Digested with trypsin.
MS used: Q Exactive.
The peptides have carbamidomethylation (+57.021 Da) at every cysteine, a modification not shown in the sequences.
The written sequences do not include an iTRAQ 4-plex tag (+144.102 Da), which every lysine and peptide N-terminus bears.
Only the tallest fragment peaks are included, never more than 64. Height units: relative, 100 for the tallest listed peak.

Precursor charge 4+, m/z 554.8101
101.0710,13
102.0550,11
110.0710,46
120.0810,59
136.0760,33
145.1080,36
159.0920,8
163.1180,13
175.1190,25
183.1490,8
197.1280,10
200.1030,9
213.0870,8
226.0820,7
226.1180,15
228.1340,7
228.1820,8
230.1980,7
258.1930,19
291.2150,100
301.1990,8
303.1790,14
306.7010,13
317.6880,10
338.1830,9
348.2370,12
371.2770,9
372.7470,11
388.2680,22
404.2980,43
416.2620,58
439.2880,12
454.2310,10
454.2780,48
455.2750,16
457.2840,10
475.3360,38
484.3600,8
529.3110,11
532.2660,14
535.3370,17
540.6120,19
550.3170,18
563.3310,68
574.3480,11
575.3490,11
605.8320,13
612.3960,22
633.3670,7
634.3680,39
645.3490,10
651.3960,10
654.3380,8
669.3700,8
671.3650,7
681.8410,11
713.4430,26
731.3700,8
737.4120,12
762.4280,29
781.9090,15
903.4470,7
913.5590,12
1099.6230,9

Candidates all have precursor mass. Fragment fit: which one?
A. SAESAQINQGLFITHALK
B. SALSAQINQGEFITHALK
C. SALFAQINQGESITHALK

C, that is, SALFAQINQGESITHALK. Match counts for b and y ions: 7 for A, 8 for B and 16 for C.

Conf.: 0.99
Annotated peaks: {"291.2150": "y1", "563.3310": "b4", "120.0810": "Imm-F", "416.2620": "b3", "110.0710": "Imm-H", "404.2980": "y2", "634.3680": "b5", "475.3360": "y3", "145.1080": "tag ion", "762.4280": "b6", "713.4430": "y5", "612.3960": "y4", "388.2680": "a3", "550.3170": "y9^2", "535.3370": "a4", "303.1790": "b2", "306.7010": "y4^2", "101.0710": "Imm-Q", "605.8320": "y10-NH3^2", "913.5590": "y7", "102.0550": "Imm-E", "457.2840": "y7^2", "1099.6230": "y9", "200.1030": "internal AQ", "671.3650": "y11^2", "228.1340": "internal IN"}